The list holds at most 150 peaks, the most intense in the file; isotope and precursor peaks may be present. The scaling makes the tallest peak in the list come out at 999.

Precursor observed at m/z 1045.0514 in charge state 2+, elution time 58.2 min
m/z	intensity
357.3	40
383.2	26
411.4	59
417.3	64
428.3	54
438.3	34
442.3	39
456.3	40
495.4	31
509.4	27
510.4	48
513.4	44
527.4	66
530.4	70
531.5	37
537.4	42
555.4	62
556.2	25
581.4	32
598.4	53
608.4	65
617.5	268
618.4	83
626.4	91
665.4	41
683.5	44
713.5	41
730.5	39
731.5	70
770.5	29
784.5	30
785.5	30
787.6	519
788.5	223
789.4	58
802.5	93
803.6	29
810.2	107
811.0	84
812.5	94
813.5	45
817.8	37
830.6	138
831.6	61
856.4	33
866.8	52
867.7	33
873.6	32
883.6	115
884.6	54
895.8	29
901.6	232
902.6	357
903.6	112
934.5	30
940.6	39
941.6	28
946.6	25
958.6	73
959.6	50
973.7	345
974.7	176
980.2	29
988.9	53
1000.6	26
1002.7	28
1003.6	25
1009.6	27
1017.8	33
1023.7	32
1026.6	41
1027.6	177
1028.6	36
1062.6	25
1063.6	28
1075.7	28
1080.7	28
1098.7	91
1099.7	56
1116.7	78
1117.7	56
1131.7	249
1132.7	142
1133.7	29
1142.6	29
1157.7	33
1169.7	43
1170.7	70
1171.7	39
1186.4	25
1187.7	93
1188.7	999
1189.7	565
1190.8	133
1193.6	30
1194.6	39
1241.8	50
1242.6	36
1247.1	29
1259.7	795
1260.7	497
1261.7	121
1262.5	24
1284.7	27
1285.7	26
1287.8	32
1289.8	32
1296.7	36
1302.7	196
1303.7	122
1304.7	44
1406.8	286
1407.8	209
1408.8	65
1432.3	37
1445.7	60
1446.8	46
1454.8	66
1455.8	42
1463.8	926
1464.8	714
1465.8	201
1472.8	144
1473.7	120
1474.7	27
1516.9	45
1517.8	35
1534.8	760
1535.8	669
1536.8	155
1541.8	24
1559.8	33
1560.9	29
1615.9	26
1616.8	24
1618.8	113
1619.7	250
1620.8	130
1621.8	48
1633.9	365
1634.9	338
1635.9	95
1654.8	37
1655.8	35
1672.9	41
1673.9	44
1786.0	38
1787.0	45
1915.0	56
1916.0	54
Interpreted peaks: 357.3 b4+, 417.3 y3+, 428.3 a5+, 438.3 b5-H2O+, 456.3 b5+, 513.4 y4-NH3+, 527.4 a6+, 530.4 y4+, 537.4 b6-H2O+, 555.4 b6+, 556.2 b6+ iso1, 598.4 a7+, 608.4 b7-H2O+, 617.5 y5+, 618.4 y5+ iso1, 626.4 b7+, 665.4 b8-H2O+, 683.5 b8+, 713.5 y6-NH3+, 730.5 y6+, 787.6 y7+, 788.5 y7+ iso1, 802.5 a9+, 812.5 b9-H2O+, 830.6 b9+, 831.6 b9+ iso1, 873.6 a10+, 883.6 b10-H2O+, 901.6 b10+, 902.6 y8+, 903.6 y8+ iso1, 940.6 b11-H2O+, 941.6 b11-H2O+ iso1, 958.6 b11+, 959.6 b11+ iso1, 973.7 y9+, 974.7 y9+ iso1, 1026.6 y10-H2O+, 1027.6 b12-H2O+ or y10-NH3+, 1098.7 b13-H2O+, 1099.7 b13-H2O+ iso1, 1116.7 b13+, 1117.7 b13+ iso1, 1131.7 y11+, 1132.7 y11+ iso1, 1169.7 b14-H2O+, 1187.7 b14+, 1188.7 y12+, 1189.7 y12+ iso1, 1241.8 y13-H2O+, 1242.6 y13-H2O+ iso1, 1259.7 y13+, 1260.7 y13+ iso1, 1284.7 b15-H2O+, 1285.7 b15-H2O+ iso1, 1302.7 b15+, 1303.7 b15+ iso1, 1406.8 y14+, 1407.8 y14+ iso1, 1445.7 y15-H2O+, 1454.8 b17-H2O+, 1455.8 b17-H2O+ iso1, 1463.8 y15+, 1464.8 y15+ iso1, 1472.8 b17+, 1473.7 b17+ iso1, 1516.9 y16-H2O+, 1534.8 y16+, 1535.8 y16+ iso1, 1541.8 b18-H2O+, 1559.8 b18+, 1560.9 b18+ iso1, 1615.9 y17-H2O+, 1633.9 y17+, 1634.9 y17+ iso1, 1654.8 b19-H2O+, 1655.8 b19-H2O+ iso1, 1672.9 b19+, 1673.9 b19+ iso1, 1786.0 b20+, 1787.0 b20+ iso1
Match: IGEGVVAGFAGSAADGLSLLER 99%
Chemical formula: C91H149N25O31
Error: +1.5 ppm
Bond coverage: 16 of 21
Neutral mass: 2088.088 Da

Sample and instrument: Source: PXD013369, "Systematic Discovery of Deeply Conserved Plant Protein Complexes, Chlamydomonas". Source organism: Chlamydomonas reinhardtii. Experimental condition: run type: fraction series; material: whole cells; fraction: 50. enzyme=trypsin. The experiment used CID for fragmentation. Fragment tolerance: 0.5 m/z.